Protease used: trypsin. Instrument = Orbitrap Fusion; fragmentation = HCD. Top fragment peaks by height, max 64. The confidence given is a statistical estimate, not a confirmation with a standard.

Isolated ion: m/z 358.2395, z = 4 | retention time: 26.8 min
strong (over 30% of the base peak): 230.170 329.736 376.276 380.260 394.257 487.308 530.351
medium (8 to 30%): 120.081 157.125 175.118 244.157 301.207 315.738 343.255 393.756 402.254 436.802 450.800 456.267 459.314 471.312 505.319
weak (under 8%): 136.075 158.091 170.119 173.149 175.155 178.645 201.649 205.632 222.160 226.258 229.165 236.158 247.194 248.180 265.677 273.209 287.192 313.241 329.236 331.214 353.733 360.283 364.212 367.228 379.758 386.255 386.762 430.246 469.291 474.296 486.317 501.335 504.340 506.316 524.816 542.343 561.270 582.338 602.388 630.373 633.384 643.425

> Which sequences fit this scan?
(+229.16)-AK(+229.16)ELAT(-18.01)K(+229.16)
Confidence in the match: fairly confident, 90%
Not ruled out: n/a

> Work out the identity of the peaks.
intact tag: 230.170
y3++: 265.677
a1: 273.209
b1: 301.207
b2++: 329.736
p-H2O++++: 353.733
y1: 376.276
b3++: 394.257
b4++: 450.800
y2: 459.314
b5++: 486.317
y3: 530.351

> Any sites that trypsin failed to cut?
The number of missed sites is 1: after K2.

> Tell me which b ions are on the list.
b1, b2, b3, b4 and b5.

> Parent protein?
Large ribosomal subunit protein eL8 (RPL7A, P62424), residues 258 to 264.

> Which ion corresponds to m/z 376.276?
The m/z 376.276 peak is y1, meaning the last residue (K), charge 1+.